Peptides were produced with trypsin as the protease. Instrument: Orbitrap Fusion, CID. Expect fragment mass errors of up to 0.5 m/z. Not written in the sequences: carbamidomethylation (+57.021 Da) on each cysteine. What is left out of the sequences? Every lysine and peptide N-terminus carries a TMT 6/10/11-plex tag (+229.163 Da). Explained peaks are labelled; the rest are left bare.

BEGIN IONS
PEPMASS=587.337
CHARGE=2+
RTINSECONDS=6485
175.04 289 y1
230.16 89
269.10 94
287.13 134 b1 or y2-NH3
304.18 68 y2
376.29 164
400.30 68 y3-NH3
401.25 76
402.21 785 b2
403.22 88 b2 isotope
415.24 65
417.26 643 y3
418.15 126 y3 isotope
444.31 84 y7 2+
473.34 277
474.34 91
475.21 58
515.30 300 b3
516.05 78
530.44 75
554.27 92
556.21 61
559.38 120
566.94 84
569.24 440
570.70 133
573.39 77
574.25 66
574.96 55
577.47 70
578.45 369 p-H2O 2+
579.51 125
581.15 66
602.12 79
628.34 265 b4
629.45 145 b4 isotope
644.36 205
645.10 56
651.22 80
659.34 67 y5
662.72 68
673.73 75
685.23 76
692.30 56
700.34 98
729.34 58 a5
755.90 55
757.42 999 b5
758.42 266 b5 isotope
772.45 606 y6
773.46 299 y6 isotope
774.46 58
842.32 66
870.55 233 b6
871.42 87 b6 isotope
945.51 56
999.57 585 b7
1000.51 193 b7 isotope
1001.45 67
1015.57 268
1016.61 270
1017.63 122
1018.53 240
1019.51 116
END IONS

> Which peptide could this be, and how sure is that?
* GDLIEIER: almost certain, 99%